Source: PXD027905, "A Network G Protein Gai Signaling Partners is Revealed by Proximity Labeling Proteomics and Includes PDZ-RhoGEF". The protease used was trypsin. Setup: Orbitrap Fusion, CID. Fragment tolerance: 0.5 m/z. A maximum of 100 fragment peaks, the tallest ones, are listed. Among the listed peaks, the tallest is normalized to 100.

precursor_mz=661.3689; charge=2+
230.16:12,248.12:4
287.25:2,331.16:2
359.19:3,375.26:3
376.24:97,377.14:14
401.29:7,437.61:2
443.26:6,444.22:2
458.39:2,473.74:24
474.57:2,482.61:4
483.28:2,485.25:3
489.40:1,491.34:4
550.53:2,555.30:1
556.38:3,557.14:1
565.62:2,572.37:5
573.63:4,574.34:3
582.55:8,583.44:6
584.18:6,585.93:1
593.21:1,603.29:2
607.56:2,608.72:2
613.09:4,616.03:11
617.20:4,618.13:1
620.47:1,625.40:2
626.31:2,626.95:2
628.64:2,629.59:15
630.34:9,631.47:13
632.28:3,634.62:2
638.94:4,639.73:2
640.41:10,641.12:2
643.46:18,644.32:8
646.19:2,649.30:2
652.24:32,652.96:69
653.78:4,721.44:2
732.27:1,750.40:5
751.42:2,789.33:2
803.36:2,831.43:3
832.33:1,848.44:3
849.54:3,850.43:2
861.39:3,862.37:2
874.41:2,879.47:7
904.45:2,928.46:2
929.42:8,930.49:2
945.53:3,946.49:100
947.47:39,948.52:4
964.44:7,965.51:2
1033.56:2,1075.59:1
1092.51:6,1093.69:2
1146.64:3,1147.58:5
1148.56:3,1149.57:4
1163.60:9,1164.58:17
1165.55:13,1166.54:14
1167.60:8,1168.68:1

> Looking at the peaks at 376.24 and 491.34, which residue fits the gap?
A gap of 115.10 fits aspartate (D), residue mass 115.03.

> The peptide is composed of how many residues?
The peptide has 7 residues.

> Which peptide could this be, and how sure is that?
1. [TMT6plex]-GREC[Carbamidomethyl]VDK[TMT6plex] [confident, 98%]

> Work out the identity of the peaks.
359.19,y1-NH3
376.24,y1
377.14,y1 M+1
443.26,b2
444.22,b2 M+1
473.74,b6++
491.34,y2
652.24,prec-H2O++
750.40,y4
751.42,y4 M+1
831.43,b5
832.33,b5 M+1
861.39,y5-H2O
879.47,y5
928.46,b6-H2O
929.42,b6-NH3
930.49,b6-NH3 M+1
946.49,b6
947.47,b6 M+1

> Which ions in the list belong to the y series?
y1, y2, y4 and y5.

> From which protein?
Epidermal growth factor receptor (EGFR, P00533), residues 532 to 538.

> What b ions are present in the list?
b2, b5 and b6.